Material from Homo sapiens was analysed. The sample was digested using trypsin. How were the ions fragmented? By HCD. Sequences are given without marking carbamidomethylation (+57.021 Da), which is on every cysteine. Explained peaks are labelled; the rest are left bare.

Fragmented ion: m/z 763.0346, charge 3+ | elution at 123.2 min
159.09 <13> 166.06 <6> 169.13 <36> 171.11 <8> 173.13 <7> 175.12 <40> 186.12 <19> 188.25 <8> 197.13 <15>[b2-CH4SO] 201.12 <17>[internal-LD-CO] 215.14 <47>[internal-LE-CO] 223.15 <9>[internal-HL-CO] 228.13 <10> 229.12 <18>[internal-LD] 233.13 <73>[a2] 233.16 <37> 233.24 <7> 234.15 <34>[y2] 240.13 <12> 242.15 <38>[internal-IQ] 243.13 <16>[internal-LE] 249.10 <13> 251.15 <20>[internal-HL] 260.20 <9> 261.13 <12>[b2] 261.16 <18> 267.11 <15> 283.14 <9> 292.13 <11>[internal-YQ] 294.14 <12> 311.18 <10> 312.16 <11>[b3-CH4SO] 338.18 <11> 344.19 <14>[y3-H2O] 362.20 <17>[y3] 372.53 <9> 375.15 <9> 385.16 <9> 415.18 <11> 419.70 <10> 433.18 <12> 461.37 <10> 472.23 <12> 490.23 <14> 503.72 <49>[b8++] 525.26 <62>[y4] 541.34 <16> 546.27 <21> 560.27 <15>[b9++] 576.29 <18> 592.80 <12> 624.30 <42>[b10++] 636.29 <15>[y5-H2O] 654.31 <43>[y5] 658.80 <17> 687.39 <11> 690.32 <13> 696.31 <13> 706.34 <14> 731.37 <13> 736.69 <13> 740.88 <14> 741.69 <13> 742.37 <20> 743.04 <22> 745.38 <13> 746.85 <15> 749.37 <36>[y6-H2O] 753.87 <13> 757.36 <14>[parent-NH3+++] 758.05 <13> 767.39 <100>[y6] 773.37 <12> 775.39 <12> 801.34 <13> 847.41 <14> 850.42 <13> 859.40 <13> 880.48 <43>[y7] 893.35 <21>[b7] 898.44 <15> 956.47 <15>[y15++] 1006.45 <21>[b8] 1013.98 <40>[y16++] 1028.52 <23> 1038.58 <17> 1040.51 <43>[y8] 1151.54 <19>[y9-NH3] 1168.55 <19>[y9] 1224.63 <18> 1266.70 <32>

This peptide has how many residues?
Peptide length = 18 residues.

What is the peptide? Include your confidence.
1) M[Oxidation]LDENHHLIQCILEYQSK, almost certain

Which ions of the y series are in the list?
y2, y3, y4, y5, y6, y7, y8, y9, y15 and y16.

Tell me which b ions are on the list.
b2, b7, b8, b9 and b10.